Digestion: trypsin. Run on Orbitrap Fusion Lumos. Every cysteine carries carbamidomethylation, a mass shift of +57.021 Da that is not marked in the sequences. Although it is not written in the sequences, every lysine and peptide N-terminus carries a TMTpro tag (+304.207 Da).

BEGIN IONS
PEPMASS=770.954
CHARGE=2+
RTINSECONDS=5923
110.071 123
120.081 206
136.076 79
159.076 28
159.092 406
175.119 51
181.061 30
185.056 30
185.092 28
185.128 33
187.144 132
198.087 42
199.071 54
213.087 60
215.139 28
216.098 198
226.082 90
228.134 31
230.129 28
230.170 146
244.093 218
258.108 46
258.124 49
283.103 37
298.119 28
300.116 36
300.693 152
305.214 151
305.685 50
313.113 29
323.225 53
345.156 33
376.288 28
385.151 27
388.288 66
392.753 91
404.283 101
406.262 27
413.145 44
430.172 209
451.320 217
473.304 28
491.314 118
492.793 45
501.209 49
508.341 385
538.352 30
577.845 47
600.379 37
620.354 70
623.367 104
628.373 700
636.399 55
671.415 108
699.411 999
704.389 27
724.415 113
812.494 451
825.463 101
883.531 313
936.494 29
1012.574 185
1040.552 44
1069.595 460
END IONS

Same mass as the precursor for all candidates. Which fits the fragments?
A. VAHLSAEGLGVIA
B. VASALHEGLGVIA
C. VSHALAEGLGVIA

Option C, VSHALAEGLGVIA. The b and y ions that match come to 6 for A, 5 for B and 9 for C.

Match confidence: very strong, 99%
Labelled peaks: b1 = 404.283 | b2 = 491.314 | b3 = 628.373 | b4 = 699.411 | b5 = 812.494 | b6 = 883.531 | b7 = 1012.574 | b8 = 1069.595 | b10²⁺ = 620.354 | y2-H2O = 185.128 | b2-H2O = 473.304 | a1 = 376.288 | a3 = 600.379 | a4 = 671.415 | int(GLG) = 228.134 | int(AEG) = 258.108 | H immonium = 110.071 | whole tag = 305.214